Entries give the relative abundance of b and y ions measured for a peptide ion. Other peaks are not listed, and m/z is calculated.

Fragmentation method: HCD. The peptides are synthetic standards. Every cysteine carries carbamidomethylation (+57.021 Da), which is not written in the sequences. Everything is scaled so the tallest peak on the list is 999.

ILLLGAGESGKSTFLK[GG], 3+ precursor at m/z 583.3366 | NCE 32
    227.175|999 <b2>
    261.156|759 <y1>
    340.259|260 <b3>
    374.240|280 <y2>
    453.344|10 <b4>
    491.272|10 <y8²⁺>
    521.308|60 <y3>
    555.793|30 <y9²⁺>
    584.304|50 <y10²⁺>
    619.822|100 <y11²⁺>
    622.356|20 <y4>
    648.333|170 <y12²⁺>
    704.875|150 <y13²⁺>
    709.388|40 <y5>
    761.417|70 <y14²⁺>
    817.959|10 <y15²⁺>
    837.483|30 <y6>
    894.504|80 <y7>
    981.536|140 <y8>
    1110.579|40 <y9>
    1167.600|110 <y10>
    1238.638|40 <y11>
    1295.659|120 <y12>
    1408.743|10 <y13>

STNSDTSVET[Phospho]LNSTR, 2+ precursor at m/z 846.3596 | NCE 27
    175.119|270 <y1>
    189.087|240 <b2>
    276.167|200 <y2>
    303.130|200 <b3>
    363.199|709 <y3>
    390.162|290 <b4>
    477.242|849 <y4>
    505.189|310 <b5>
    590.326|420 <y5>
    606.237|320 <b6>
    752.320|170 <y13²⁺>
    771.340|420 <y6>
    900.382|789 <y7>
    999.451|549 <y8>
    1086.483|999 <y9>
    1187.530|859 <y10>
    1302.557|390 <y11>
    1389.589|280 <y12>

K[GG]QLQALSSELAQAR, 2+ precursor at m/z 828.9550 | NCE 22
    175.119|100 <y1>
    246.156|200 <y2>
    371.204|579 <b2>
    374.215|240 <y3>
    445.252|270 <y4>
    484.288|519 <b3>
    558.336|180 <y5>
    612.346|500 <b4>
    683.383|430 <b5>
    687.378|120 <y6>
    774.410|370 <y7>
    796.468|739 <b6>
    861.442|999 <y8>
    883.500|240 <b7>
    970.532|120 <b8>
    974.527|589 <y9>
    1045.564|799 <y10>
    1099.574|150 <b9>
    1173.622|729 <y11>
    1212.658|200 <b10>
    1283.695|150 <b11>
    1286.706|999 <y12>
    1411.754|150 <b12>
    1414.765|70 <y13>
    1482.791|150 <b13>